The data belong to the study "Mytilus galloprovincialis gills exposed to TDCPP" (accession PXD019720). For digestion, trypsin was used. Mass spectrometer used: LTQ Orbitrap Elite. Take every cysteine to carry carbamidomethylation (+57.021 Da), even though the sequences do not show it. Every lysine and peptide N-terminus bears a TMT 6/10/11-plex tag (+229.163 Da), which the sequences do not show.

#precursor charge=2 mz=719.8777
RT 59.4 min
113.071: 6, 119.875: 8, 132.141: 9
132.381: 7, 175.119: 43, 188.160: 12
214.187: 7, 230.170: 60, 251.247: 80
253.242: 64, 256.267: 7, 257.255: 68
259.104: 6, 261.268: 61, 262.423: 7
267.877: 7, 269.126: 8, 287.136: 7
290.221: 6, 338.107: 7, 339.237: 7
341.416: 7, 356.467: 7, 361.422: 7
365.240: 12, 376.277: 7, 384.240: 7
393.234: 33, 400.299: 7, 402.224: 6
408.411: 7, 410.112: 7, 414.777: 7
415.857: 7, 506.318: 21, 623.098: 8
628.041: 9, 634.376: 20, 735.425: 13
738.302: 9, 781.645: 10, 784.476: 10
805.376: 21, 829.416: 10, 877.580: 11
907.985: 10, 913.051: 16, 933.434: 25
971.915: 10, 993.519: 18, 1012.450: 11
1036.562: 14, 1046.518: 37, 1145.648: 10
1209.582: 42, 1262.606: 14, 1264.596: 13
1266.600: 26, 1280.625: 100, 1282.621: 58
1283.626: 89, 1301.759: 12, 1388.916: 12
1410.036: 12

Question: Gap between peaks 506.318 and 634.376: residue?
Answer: With a residue mass of 128.059, glutamine (Q) matches the gap of 128.058.

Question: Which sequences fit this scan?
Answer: YLQTNSGAAER
Certainty: almost certain, 99%

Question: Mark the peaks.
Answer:
175.119	y1
805.376	y8
933.434	y9
1046.518	y10
393.234	b1
506.318	b2
634.376	b3
735.425	b4
993.519	b7
287.136	y2-NH3
365.240	a1
230.170	tag ion

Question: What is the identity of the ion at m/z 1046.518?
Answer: The peak at m/z 1046.518 comes from y10, that is, the last 10 residues (LQTNSGAAER), charge 1+.

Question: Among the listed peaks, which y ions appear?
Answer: y1, y8, y9 and y10.

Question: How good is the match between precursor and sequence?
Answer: Against the calculated m/z of 719.8780, the error is -0.5 ppm.

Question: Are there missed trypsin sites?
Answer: Missed cleavages: none.